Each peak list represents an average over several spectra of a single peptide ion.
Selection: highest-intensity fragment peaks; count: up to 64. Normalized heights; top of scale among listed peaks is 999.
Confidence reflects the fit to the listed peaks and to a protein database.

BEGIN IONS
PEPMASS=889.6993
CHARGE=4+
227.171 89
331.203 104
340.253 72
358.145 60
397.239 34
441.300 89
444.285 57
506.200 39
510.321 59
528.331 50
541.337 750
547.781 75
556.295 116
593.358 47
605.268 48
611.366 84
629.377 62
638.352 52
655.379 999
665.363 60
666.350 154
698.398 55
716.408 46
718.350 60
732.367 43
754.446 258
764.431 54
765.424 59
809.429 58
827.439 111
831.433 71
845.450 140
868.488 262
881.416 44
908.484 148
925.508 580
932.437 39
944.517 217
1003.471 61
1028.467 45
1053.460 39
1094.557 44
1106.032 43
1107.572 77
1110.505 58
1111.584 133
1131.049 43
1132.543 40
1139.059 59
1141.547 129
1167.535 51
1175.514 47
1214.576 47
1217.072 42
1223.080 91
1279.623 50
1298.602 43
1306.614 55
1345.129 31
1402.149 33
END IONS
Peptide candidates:
#1 ILLTSTSEVYGDPLEHPQTEAYWGNVNPIGVR (0.99)
Modifications: none
Chemical formula: C160H243N41O51
Calculated mass: 3554.7682 Da
Intensity explained: 80%
Bonds covered: 20 of 31
Order not fixed by the main ion series: G11-D12, P13-E20, G30-R32
Ions assigned:
y3: 331.203
y4: 444.285
y5: 541.337
y6: 655.379
y7: 754.446
y8: 868.488
y9: 925.508
y10: 1111.584
y10 2+: 556.295
y20 2+: 1139.059
y23 2+: 1306.614
b2: 227.171
b3: 340.253
b4: 441.300
b5: 528.331
b6: 629.377
b7: 716.408
b8: 845.450
b9: 944.517
b10: 1107.572
b12: 1279.623
b20 2+: 1106.032
b21 2+: 1141.547
b22 2+: 1223.080
y6-NH3: 638.352
y9-NH3: 908.484
y10-NH3: 1094.557
y10-NH3 2+: 547.781
b5-H2O: 510.321
b6-H2O: 611.366
b7-H2O: 698.398
b8-H2O: 827.439
b21-H2O 2+: 1132.543
WGN internal: 358.145

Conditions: The sample under study is from Zea mays. How were the ions fragmented? By CID.